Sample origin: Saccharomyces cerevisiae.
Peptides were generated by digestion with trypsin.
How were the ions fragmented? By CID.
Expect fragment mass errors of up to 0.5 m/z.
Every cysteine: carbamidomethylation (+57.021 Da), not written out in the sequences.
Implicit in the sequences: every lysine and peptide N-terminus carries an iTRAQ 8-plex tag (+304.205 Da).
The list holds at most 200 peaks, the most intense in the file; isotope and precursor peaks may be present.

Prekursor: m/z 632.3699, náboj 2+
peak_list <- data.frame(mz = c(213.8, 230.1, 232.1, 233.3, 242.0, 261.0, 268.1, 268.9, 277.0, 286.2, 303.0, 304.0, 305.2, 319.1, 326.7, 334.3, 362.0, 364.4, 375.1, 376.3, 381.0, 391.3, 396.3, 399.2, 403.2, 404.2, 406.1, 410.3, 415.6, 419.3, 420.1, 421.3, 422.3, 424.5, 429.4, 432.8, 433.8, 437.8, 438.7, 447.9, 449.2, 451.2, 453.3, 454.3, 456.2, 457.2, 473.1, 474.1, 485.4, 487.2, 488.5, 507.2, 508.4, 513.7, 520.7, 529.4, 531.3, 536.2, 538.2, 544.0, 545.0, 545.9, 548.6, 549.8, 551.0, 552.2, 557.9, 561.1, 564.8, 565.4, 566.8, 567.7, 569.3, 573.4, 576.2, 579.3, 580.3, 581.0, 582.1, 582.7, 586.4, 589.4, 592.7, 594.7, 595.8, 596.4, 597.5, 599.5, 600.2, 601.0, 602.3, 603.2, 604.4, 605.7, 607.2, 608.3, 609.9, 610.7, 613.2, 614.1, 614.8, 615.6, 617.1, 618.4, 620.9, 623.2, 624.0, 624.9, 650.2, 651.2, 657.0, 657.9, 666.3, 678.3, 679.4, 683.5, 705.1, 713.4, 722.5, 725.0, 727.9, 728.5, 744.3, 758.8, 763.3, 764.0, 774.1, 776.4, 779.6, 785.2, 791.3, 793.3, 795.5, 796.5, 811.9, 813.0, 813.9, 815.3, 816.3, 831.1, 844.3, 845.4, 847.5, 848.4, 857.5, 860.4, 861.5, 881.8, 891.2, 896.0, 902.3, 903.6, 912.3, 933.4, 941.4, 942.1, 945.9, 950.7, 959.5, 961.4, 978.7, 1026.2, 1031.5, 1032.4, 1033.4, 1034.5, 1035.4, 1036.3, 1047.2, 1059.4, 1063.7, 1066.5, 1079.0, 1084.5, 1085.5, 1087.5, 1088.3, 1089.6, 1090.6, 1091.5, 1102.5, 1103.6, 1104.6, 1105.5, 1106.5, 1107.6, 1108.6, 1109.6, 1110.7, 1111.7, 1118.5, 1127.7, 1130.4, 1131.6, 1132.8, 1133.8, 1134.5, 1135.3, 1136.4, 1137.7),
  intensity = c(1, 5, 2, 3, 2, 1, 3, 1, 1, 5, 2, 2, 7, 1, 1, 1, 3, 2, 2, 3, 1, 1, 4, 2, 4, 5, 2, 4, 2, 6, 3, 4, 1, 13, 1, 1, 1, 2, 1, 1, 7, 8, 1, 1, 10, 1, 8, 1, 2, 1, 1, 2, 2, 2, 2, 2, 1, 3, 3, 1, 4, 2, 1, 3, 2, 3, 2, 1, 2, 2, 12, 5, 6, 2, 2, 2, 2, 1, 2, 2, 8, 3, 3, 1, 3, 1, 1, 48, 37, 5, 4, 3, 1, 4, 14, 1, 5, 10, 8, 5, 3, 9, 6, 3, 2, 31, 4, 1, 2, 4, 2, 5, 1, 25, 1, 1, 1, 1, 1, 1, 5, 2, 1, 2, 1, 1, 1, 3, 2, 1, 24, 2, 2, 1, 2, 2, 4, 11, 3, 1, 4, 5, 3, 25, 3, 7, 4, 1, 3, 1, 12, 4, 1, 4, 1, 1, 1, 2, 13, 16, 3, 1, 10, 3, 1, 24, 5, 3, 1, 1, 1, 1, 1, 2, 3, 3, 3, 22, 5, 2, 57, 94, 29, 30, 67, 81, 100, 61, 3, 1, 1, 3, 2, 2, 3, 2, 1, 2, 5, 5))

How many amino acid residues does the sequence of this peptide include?
A total of 10 residues.

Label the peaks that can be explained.
473.1 = y4, 815.3 = y8, 902.3 = y9 +S, 362.0 = b1 +G, 449.2 = b2 +S, 536.2 = b3 +S, 607.2 = b4 +A, 678.3 = b5 +A, 791.3 = b6 +L, 848.4 = b7 +G, 961.4 = b8 +L, 1089.6 = b9 +Q, 456.2 = y4-NH3, 623.2 = parent-H2O++, 457.2 = y4-NH3 M+1, 474.1 = y4 M+1, 608.3 = b4 M+1, 679.4 = b5 M+1, 816.3 = y8 M+1, 1090.6 = b9 M+1

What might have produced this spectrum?
  GSSAALGLQR, probability 99%

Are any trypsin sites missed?
The peptide contains none.

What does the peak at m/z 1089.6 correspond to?
m/z 1089.6 is due to b9, that is, the first 9 residues (GSSAALGLQ), charge 1+.

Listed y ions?
y4, y8 and y9.